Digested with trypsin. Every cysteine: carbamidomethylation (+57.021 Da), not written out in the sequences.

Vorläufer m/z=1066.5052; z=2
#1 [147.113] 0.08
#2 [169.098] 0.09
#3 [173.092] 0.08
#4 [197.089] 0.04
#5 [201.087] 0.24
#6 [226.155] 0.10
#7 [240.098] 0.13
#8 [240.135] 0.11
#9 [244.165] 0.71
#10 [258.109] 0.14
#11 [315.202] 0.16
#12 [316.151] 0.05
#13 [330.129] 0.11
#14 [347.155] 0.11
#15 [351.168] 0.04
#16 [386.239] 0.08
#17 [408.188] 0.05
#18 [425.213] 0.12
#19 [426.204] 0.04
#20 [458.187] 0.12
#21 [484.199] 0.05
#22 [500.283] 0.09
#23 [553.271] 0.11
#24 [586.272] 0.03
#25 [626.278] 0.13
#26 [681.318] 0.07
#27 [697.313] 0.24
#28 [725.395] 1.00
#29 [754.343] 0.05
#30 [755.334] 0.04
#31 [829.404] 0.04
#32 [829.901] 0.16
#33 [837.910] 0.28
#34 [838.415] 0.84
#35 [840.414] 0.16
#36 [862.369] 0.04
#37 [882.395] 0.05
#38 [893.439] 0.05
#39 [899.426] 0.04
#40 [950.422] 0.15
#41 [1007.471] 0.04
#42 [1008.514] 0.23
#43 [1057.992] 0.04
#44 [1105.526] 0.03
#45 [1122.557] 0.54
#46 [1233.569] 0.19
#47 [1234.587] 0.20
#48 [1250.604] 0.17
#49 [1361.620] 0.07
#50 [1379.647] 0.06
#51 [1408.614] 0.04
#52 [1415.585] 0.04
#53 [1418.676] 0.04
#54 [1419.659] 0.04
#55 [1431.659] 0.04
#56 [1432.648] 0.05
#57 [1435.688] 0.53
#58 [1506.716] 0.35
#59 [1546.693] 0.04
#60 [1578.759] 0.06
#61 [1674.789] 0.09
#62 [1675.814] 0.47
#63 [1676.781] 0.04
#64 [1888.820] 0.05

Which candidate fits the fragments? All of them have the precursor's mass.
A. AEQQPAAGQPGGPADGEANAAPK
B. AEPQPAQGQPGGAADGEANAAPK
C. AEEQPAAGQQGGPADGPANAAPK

C fits best. The counts of b and y ions that match are 12 for A, 9 for B and 21 for C.

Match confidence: secure, 99%
Peak assignments: 147.11 [y1], 169.10 [int PA], 173.09 [a2], 201.09 [b2], 226.16 [y2-H2O], 240.10 [int EQ-H2O], 240.14 [int PAA], 244.17 [y2], 258.11 [int EQ], 315.20 [y3], 330.13 [b3], 386.24 [y4], 425.21 [int PAAGQ], 458.19 [b4], 484.20 [int EEQP], 500.28 [y5], 553.27 [y13-NH3^2], 626.28 [b6], 681.32 [y15-NH3^2], 697.31 [b7], 725.40 [y8], 754.34 [b8], 829.40 [y19-NH3^2], 837.91 [y19^2], 840.41 [y9], 882.40 [b9], 893.44 [y10-H2O], 1008.51 [y11], 1057.99 [parent-NH3^2], 1105.53 [y13-NH3], 1122.56 [y13], 1233.57 [y14-NH3], 1250.60 [y14], 1418.68 [y16-NH3], 1435.69 [y16], 1506.72 [y17], 1888.82 [b21]